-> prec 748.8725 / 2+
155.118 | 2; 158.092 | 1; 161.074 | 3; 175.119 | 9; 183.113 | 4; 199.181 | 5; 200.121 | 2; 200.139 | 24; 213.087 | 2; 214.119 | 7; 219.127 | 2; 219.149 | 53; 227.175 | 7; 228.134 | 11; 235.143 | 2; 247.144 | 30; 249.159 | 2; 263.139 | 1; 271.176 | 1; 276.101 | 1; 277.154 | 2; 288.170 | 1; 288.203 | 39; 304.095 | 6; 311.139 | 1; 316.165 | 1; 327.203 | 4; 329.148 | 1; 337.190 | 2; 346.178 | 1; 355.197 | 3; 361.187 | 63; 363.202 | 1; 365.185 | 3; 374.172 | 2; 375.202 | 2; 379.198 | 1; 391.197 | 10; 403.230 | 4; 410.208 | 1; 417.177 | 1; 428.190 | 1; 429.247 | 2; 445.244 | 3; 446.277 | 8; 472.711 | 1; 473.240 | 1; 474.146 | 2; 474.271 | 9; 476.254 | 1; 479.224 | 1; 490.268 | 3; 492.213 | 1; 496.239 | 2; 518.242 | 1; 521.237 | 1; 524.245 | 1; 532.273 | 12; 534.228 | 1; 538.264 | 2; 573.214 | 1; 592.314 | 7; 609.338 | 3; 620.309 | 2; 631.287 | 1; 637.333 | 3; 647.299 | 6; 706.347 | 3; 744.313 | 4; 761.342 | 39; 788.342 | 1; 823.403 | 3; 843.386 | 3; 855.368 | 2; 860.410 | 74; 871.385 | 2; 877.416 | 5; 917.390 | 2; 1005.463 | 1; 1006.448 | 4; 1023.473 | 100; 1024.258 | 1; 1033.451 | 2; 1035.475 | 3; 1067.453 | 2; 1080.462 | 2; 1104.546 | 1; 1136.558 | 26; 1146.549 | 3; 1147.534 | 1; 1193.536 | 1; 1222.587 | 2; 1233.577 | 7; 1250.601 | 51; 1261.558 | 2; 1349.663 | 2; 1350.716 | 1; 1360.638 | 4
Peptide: FVNLYLNDEDVR
Estimated confidence: highly likely, 95%
Alternative assignments: none in contention
PTMs: none | Chemical formula: C67H101N17O22 | Monoisotopic mass: 1495.7307 Da | Bond coverage: 6 of 11 | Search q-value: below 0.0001 | Protein match: MoaD/ThiS family protein (ENJ61_02165, A0A7C5L6Q2) | Protein's organism: Aquifex aeolicus
Fragment assignments: y8 = 1023.473; y7 = 860.410; b3 = 361.187; a2 = 219.149; y10 = 1250.601; b2 = 247.144; y9 = 1136.558; NL-CO internal = 200.139; NL internal = 228.134; NLY internal = 391.197; y1 = 175.119; b4 = 474.271; a4 = 446.277; y10-NH3 = 1233.577; VN internal = 214.119; VNL internal = 327.203; y8-NH3 = 1006.448; b5 = 637.333; a5 = 609.338; VNLY internal = 490.268; y7-NH3 = 843.386; LY-CO internal = 249.159; b5-NH3 = 620.309; y11 = 1349.663; NDED internal = 474.146; LY internal = 277.154; y1-NH3 = 158.092; y8-H2O = 1005.463

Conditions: The sample is from Aquifex aeolicus. Sample conditions: strain: VF5; material: cells; medium: SME mineral medium with H2/CO2 and thiosulfate; time: late exponential phase; extract: soluble fraction. Enzyme used for proteolysis: trypsin. Fragmentation was carried out by HCD, with Q Exactive as the instrument.